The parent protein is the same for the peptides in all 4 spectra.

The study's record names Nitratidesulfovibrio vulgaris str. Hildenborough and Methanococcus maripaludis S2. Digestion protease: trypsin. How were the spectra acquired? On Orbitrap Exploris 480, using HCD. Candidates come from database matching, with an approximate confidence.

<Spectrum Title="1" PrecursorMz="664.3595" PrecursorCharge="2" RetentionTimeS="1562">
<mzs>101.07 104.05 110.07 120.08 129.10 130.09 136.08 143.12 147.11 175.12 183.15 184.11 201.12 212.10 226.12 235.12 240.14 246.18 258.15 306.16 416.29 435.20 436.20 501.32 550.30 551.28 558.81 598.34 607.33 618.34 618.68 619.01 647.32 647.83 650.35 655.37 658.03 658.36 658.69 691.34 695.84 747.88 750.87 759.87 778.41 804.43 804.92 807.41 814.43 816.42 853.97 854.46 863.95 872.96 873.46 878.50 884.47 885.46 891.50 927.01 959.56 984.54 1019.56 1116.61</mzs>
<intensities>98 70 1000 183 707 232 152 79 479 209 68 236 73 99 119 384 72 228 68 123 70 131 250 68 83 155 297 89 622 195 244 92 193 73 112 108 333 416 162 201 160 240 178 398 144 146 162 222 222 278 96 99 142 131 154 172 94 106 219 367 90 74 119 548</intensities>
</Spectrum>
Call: NPPQLQVFQEK
Probability correct: 0.99
Peak annotations: 101.07 Imm-Q, 120.08 Imm-F, 129.10 y1-H2O+, 130.09 y1-NH3+, 147.11 y1+, 184.11 a2+, 212.10 b2+, 258.15 y2-H2O+, 550.30 b5+, 551.28 y4+, 558.81 y9++, 607.33 y10++, 650.35 y5+, 778.41 y6+, 891.50 y7+, 1019.56 y8+, 1116.61 y9+

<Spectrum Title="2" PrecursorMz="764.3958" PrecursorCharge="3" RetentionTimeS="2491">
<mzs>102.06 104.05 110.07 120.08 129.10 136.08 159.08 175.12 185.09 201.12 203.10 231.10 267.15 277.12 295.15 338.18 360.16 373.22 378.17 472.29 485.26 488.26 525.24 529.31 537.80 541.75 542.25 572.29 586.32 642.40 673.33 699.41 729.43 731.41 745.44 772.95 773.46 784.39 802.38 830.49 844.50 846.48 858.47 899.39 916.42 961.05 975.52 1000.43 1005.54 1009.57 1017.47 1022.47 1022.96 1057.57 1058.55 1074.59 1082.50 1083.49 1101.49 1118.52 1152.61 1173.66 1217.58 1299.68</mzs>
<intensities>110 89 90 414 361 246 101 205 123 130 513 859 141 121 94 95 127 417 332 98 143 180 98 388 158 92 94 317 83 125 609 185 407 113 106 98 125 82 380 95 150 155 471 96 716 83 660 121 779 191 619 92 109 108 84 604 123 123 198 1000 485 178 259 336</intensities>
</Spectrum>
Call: TELNKLFEVVTTNETSFYR
Probability correct: 0.99
Peak annotations: 102.06 Imm-E, 120.08 Imm-F, 136.08 Imm-Y, 175.12 y1+, 201.12 int VT, 203.10 a2+, 231.10 b2+, 277.12 int FE, 338.18 y2+, 485.26 y3+, 488.26 b8++, 537.80 b9++, 572.29 y4+, 586.32 b5+, 673.33 y5+, 699.41 b6+, 802.38 y6+, 846.48 b7+, 899.39 y7-NH3+, 916.42 y7+, 975.52 b8+, 1000.43 y8-NH3+, 1017.47 y8+, 1057.57 b9-NH3+, 1074.59 b9+, 1101.49 y9-NH3+, 1118.52 y9+, 1173.66 b10+, 1217.58 y10+
Likely interfering peptide: TEFFFESLGVPTR, charge 2, m/z 765.39; its peaks: 373.22 y3+, 378.17 b3+, 472.29 y4+, 525.24 b4+, 529.31 y5+, 729.43 y7+, 858.47 y8+, 1005.54 y9+, 1152.61 y10+, 1299.68 y11+

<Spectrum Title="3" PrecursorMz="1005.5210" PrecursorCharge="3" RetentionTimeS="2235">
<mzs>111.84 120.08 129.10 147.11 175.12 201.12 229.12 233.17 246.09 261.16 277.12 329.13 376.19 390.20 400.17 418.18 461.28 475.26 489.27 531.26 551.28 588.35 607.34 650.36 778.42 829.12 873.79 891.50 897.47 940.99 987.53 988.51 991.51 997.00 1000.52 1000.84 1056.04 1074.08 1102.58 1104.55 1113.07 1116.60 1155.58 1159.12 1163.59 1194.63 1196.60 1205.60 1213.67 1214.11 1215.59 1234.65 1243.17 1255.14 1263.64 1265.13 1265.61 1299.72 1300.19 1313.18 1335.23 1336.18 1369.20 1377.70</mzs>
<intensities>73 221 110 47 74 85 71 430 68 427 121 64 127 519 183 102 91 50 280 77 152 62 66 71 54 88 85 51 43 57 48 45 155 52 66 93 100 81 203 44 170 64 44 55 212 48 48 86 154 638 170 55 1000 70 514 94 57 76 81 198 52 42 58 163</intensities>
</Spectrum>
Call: LFEVVTTNETSFYRNPPQLQVFQEK
Probability correct: 0.99
Peak annotations: 120.08 Imm-F, 129.10 y1-H2O+, 147.11 y1+, 201.12 int VT, 229.12 int EV, 233.17 a2+, 261.16 b2+, 277.12 int FE, 376.19 int FEV, 390.20 b3+, 461.28 a4+, 475.26 int FEVV, 489.27 b4+, 551.28 y4+, 588.35 b5+, 607.34 y10++, 650.36 y5+, 778.42 y6+, 891.50 y7+, 897.47 y14++, 940.99 y15++, 991.51 y16++, 1056.04 y17++, 1104.55 y18-NH3++, 1113.07 y18++, 1116.60 y9+, 1163.59 y19++, 1205.60 y20-NH3++, 1213.67 y10+, 1214.11 y20++, 1255.14 y21-NH3++, 1263.64 y21++, 1313.18 y22++, 1369.20 y23-NH3++, 1377.70 y23++

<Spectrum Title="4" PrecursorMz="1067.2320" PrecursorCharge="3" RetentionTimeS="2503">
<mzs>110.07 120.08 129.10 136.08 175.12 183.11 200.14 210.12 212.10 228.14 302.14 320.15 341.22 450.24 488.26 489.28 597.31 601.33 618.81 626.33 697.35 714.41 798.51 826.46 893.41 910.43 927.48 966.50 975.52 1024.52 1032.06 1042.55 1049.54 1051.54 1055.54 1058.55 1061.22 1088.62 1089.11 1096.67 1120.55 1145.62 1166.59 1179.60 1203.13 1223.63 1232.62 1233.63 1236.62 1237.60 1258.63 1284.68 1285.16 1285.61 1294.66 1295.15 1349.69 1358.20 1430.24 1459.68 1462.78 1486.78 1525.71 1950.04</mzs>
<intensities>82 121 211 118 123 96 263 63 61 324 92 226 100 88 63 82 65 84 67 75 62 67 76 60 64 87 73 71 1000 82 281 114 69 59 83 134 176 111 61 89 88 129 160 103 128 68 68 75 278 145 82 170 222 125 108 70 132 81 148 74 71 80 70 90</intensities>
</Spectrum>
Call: QVIGSFYDNLLPGGYLLIGHSESLHNISR
Probability correct: 0.99
Peak annotations: 110.07 Imm-H, 120.08 Imm-F, 136.08 Imm-Y, 175.12 y1+, 200.14 a2+, 210.12 b2-H2O+, 212.10 int PGG, 228.14 b2+, 341.22 b3+, 488.26 int PGGYL, 489.28 y4+, 601.33 int PGGYLL, 618.81 y11++, 626.33 y5+, 826.46 y7+, 893.41 b8-NH3+, 910.43 b8+, 966.50 y18-H2O++, 975.52 y18++, 1024.52 y9-H2O+, 1032.06 y19++, 1042.55 y9+, 1061.22 prec-H2O+++, 1088.62 y20++, 1120.55 b10-NH3+, 1145.62 y21++, 1179.60 y10+, 1203.13 y22++, 1232.62 b11-H2O+, 1233.63 b11-NH3+, 1236.62 y11+, 1284.68 y23++, 1349.69 y12+, 1358.20 y24++, 1430.24 y26++, 1462.78 y13+, 1486.78 y27++, 1950.04 y18+

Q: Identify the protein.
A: protein-glutamate O-methyltransferase (cheR-2, Q72AC1, Nitratidesulfovibrio vulgaris).

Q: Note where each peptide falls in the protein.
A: TELNKLFEVVTTNETSFYR (76-94), LFEVVTTNETSFYRNPPQLQVFQEK (81-105), NPPQLQVFQEK (95-105), QVIGSFYDNLLPGGYLLIGHSESLHNISR (247-275).

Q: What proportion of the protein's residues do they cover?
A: Out of 292 residues, 59; that is 20%.